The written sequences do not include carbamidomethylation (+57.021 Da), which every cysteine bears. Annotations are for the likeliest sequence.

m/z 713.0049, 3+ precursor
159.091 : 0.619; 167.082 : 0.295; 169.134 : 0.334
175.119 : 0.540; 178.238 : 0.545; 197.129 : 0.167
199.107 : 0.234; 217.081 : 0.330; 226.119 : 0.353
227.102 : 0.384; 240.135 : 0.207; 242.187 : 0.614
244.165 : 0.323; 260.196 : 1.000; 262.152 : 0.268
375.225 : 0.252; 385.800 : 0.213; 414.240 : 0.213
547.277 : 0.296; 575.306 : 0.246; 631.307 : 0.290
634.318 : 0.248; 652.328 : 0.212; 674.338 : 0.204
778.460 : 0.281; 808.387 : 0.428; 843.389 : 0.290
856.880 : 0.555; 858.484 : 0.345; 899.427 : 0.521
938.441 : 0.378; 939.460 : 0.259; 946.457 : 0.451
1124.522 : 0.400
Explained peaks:
260.196,y(2) +LK
375.225,y(3) +D
575.306,y(5) +AE
938.441,y(8) +DFT
1124.522,y(9) +W
631.307,y(10)(2+) +H
808.387,y(13)(2+) +PEQ
242.187,b(2) +LK
899.427,y(15)-H3PO4(2+)
169.134,b(3)-H2O(2+)
778.460,b(7)-H3PO4
199.107,int. PE-CO
227.102,int. PE
159.091,immonium W
Call: LKIS(+79.97)PEQHWDFTAEDLK
Probability correct: 99%
Modified residues: phosphorylation on S4; Elemental formula: C94H142N23O32P; Protein's organism: Mus musculus; Order not fixed by the main ion series: L1-K2, I3-S4, P5-Q7, D10-T12, A13-E14, L16-K17

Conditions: Species sampled: Mus musculus. Digested with trypsin. Fragmentation by HCD; spectra measured on Orbitrap Fusion Lumos.